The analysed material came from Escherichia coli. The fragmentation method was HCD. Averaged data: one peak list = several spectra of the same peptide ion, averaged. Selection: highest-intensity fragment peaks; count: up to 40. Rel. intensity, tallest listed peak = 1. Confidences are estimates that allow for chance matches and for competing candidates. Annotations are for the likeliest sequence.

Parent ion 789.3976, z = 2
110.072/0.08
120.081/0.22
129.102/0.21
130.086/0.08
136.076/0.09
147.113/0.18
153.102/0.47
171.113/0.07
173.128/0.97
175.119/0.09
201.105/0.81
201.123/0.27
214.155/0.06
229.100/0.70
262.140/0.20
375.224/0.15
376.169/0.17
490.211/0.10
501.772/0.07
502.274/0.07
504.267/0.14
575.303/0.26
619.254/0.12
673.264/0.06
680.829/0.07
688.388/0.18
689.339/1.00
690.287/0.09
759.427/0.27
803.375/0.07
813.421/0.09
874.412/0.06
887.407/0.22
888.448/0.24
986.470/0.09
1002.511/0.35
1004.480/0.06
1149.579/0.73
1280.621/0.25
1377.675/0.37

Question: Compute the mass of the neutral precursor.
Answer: First m/z − 1.00728, then × 2: 1576.781 Da.

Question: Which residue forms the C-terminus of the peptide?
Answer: Lysine, symbol K.

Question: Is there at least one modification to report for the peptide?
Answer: Yes, report deamidation on N13.

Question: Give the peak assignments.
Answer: 147.113 -> y1, 262.140 -> y2, 375.224 -> y3, 504.267 -> y4, 575.303 -> y5, 688.388 -> y6, 759.427 -> y7, 1002.511 -> y9, 1149.579 -> y10, 1280.621 -> y11, 1377.675 -> y12, 689.339 -> y12 2+, 201.123 -> b2, 129.102 -> y1-H2O, 130.086 -> y1-NH3, 680.829 -> y12-NH3 2+, 986.470 -> b9-NH3, 173.128 -> a2, 201.105 -> PM-CO internal, 229.100 -> PM internal, 376.169 -> PMF internal, 490.211 -> PMFN internal, 619.254 -> PMFNE internal, 690.287 -> PMFNEA internal, 120.081 -> Imm-F

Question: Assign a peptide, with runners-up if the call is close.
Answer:
  TVPMFNEALAELN[Deamidated]K - near certain, 99%